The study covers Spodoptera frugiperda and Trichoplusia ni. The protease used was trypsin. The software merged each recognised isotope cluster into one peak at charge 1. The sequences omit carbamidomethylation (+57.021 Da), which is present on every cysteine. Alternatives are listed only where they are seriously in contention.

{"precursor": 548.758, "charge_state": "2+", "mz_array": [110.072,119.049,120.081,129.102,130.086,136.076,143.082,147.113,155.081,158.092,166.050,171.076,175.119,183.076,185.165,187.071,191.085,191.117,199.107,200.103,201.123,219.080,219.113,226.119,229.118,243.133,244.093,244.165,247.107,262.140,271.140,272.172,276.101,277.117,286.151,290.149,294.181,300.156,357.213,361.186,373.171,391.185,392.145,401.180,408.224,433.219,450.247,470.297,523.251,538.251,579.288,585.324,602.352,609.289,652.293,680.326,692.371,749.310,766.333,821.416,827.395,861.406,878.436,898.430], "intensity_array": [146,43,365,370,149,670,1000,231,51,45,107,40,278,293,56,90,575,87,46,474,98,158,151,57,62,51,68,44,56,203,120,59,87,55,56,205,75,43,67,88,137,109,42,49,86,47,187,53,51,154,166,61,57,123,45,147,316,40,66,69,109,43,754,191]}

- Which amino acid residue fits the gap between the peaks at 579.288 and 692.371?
  With a residue mass of 113.084, leucine or isoleucine (L/I) matches the gap of 113.083.

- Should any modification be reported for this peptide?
  No modifications to list.

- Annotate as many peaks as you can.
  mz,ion
175.119,y1 +R
450.247,y3 +FQ
579.288,y4 +E
290.149,y4²⁺
692.371,y5 +L
821.416,y6 +E
878.436,y7 +G
219.080,b2 +SM
276.101,b3 +G
158.092,y1-NH3
286.151,y2-NH3
433.219,y3-NH3
861.406,y7-NH3
191.085,a2
300.156,internal GEL
120.081,imm(F)

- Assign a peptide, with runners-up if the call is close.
  SMGELEFQR
Est. probability: 99%

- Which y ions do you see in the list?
  y1, y3, y4, y5, y6 and y7.

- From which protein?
  Kinesin-like protein KIF21A isoform X1 (LOC118270109, A0A9R0EY59, Spodoptera frugiperda), residues 540 to 548; the same sequence is also encoded elsewhere (other genes: 2).

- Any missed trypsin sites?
  None.